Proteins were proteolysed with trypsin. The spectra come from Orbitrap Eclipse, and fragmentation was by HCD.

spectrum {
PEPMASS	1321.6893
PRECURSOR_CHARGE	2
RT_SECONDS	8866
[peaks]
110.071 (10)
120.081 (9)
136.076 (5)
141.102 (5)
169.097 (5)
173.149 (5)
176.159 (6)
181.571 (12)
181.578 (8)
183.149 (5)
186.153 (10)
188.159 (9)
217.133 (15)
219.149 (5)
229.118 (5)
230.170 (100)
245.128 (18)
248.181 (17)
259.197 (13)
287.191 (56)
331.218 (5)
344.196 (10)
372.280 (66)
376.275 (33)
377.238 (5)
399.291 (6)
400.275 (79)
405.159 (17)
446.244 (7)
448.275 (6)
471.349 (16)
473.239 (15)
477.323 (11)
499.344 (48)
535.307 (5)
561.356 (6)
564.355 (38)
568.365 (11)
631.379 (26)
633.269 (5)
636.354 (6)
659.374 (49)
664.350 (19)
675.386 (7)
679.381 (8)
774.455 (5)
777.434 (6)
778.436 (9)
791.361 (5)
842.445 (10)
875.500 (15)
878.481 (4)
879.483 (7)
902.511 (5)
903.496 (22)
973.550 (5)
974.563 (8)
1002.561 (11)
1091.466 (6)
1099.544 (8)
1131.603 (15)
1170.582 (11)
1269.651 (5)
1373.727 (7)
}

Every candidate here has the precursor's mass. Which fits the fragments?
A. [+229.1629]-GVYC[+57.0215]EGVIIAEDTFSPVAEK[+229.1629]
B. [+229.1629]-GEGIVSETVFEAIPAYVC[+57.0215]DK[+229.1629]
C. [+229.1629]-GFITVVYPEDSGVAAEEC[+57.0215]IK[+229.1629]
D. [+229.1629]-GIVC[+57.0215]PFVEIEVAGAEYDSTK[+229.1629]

[+229.1629]-GIVC[+57.0215]PFVEIEVAGAEYDSTK[+229.1629], option D. b and y ion matches: 2 for A, 2 for B, 3 for C and 16 for D.

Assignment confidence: very high
Fragment assignments: immonium F 120.081, immonium Y 136.076, internal PF-CO 217.133, internal VE 229.118, intact tag 230.170, internal PF 245.128, a1 259.197, b1 287.191, internal PFV 344.196, a2 372.280, y1 376.275, b2 400.275, internal C[+57.0215]PF 405.159, a3 471.349, internal PFVE 473.239, y2 477.323, b3 499.344, y3 564.355, a4 631.379, b4 659.374, y4 679.381, y5 842.445, a6 875.500, b6 903.496, a7 974.563, b7 1002.561, y8 1099.544, b8 1131.603, y9 1170.582, y10 1269.651, b10 1373.727